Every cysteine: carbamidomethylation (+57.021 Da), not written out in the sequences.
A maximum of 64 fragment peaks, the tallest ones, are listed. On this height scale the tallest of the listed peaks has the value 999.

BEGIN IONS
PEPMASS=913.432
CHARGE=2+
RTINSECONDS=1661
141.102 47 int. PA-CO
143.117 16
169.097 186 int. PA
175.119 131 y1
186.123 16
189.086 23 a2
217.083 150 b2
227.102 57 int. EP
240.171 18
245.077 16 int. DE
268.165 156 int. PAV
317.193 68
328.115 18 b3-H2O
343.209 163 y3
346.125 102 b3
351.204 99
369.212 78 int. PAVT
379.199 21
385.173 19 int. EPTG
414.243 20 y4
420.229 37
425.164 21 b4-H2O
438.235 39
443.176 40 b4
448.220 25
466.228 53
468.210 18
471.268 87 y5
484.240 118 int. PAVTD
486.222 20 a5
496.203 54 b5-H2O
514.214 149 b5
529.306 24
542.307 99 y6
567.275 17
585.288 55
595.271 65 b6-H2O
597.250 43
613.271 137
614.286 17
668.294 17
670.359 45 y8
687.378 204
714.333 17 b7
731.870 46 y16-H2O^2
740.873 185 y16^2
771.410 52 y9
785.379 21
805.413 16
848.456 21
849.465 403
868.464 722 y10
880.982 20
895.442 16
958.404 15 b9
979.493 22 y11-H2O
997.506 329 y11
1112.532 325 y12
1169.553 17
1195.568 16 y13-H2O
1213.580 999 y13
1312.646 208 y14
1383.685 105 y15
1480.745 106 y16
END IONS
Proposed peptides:
1. TDEPAVTDEPTGAAGAPAR [almost certain]
PTMs: none | Monoisotopic mass: 1824.8490 Da | Intensity explained: 78% | Bond coverage: 15 of 18 | Observed mass: 1824.849 Da | Residues whose order the peaks leave open: T1-D2, G12-A13, P17-A18

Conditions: The material is from Frankia alni ACN14a. Sample details: strain: ACN14a. Protease for the digest: trypsin. Instrument of acquisition: Q Exactive.